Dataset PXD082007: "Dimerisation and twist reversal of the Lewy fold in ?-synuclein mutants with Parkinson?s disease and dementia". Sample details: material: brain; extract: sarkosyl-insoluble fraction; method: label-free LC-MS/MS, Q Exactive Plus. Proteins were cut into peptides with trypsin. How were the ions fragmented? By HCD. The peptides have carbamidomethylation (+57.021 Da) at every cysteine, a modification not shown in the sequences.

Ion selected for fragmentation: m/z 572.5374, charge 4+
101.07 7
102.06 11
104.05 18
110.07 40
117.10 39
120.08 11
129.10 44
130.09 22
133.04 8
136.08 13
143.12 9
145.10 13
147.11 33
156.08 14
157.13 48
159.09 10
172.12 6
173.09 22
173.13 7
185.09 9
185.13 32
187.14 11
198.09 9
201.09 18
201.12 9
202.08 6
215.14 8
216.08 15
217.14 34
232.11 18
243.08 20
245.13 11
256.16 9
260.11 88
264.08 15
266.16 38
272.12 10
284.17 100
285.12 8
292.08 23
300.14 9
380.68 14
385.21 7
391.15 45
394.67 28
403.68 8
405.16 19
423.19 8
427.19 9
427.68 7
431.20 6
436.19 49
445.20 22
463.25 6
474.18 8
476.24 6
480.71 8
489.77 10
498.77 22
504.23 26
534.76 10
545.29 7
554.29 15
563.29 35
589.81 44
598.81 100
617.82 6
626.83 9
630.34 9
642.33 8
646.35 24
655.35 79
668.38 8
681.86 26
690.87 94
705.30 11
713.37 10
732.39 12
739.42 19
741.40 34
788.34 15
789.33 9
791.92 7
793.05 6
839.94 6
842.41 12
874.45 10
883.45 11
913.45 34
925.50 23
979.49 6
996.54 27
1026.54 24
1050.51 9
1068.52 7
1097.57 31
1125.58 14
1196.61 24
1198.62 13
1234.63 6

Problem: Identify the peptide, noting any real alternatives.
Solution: VCMLSNTTAIAEAWARLDHK
Assignment confidence: near certain, 99%

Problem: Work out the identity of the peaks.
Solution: 102.06 E immonium, 104.05 M immonium, 110.07 H immonium, 129.10 y1-H2O, 130.09 y1-NH3, 133.04 C(cam) immonium, 145.10 internal TA-CO, 147.11 y1, 157.13 internal AI-CO, 159.09 W immonium, 173.09 internal TA, 173.13 internal LS-CO, 185.13 internal AI, 201.09 internal AE, 201.12 internal LS, 202.08 internal SN, 217.14 internal ML-CO, 232.11 a2, 245.13 internal ML, 256.16 internal AIA, 260.11 b2, 264.08 internal CM-CO, 266.16 y2-H2O, 272.12 internal AEA, 284.17 y2, 292.08 internal CM, 385.21 internal AIAE, 391.15 b3, 405.16 internal CML, 463.25 y7++, 476.24 a4, 489.77 y8-H2O++, 498.77 y8++, 504.23 b4, 554.29 y9-H2O++, 563.29 y9++, 589.81 y10-H2O++, 598.81 y10++, 646.35 y11-H2O++, 655.35 y11++, 668.38 y5, 681.86 y12-H2O++, 690.87 y12++, 705.30 b6, 732.39 y13-H2O++, 739.42 y6, 741.40 y13++, 788.34 b7-H2O, 789.33 b7-NH3, 791.92 y14++, 839.94 y15-H2O++, 883.45 y16-H2O++, 925.50 y7, 996.54 y8, 1125.58 y9, 1196.61 y10

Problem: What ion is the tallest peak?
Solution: m/z 284.17 is due to y2, that is, the last 2 residues (HK), charge 1+.

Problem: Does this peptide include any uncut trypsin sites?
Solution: The sequence shows 1: after R16.

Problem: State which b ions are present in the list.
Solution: b2, b3, b4 and b6.

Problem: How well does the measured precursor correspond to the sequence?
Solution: The error is -1.9 ppm relative to the theoretical m/z of 572.5385.